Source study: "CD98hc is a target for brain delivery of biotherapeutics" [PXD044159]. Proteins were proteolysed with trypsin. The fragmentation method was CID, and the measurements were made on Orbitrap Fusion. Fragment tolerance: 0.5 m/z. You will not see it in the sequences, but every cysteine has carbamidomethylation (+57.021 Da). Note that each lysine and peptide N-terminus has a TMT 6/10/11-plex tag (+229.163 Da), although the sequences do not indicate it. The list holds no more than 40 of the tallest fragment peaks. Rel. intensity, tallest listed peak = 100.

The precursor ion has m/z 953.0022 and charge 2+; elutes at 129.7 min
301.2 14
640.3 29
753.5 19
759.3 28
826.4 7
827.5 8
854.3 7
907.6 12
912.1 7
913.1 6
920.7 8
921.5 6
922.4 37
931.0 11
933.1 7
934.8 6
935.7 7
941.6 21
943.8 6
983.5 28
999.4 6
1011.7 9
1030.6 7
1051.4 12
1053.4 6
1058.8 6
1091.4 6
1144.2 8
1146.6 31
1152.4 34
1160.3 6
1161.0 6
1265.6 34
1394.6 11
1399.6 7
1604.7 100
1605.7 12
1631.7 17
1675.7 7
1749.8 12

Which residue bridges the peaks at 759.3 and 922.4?
Here the gap is 163.1, a match for tyrosine (Y) with its residue mass of 163.1.

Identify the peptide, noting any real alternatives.
- APLEITEYPCVEVR [0.99]

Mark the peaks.
301.2 = b1, 640.3 = b4, 753.5 = b5, 759.3 = y6, 826.4 = a6, 854.3 = b6, 922.4 = y7, 983.5 = b7, 1051.4 = y8, 1146.6 = b8, 1152.4 = y9, 1265.6 = y10, 1394.6 = y11, 1604.7 = y13, 1605.7 = y13 iso1, 1631.7 = b12

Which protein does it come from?
Ankyrin-2 (ANK2, Q01484), residues 1607 to 1620.

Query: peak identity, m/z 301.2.
The signal at m/z 301.2 is annotated b1: the first residue (A), charge 1+.

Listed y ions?
y6, y7, y8, y9, y10, y11 and y13.

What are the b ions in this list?
b1, b4, b5, b6, b7, b8 and b12.